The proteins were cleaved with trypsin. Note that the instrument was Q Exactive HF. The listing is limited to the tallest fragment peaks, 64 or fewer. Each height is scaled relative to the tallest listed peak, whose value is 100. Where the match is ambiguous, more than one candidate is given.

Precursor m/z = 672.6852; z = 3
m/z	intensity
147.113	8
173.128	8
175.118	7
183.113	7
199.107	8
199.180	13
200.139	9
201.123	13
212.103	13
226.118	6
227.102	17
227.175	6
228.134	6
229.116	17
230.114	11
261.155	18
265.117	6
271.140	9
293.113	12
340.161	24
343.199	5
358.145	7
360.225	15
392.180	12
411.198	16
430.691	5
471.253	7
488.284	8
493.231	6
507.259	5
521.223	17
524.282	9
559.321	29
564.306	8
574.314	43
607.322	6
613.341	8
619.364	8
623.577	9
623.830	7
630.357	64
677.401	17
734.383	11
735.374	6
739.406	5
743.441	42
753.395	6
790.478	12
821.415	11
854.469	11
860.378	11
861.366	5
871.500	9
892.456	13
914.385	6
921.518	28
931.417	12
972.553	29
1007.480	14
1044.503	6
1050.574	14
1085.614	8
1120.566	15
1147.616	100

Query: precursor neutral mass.
Take the m/z, subtract 1.00728, multiply what remains by 3, and you get 2015.034 Da.

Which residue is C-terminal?
Lysine (K).

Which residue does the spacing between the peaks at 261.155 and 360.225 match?
Gap 99.070: valine (V), residue mass 99.068.

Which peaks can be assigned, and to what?
y1 +K: 147.113
y2 +N: 261.155
y3 +V: 360.225
y4 +Q: 488.284
y5 +A: 559.321
y6 +A: 630.357
y7 +I: 743.441
y8 +Q: 871.500
y9 +T: 972.553
b2 +LD: 229.116
b3 +Y: 392.180
b7: 860.378
b8 +A: 931.417
b9 +L: 1044.503
y3-NH3: 343.199
y4-NH3: 471.253
y8-NH3: 854.469
b8-NH3: 914.385
a2: 201.123
internal AAQ: 271.140
internal QPN: 340.161

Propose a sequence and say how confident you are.
1) LDYQPNEALTQIAAQVNK	very strong, 99%

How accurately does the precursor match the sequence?
Expected m/z 672.6847; deviation +0.7 ppm.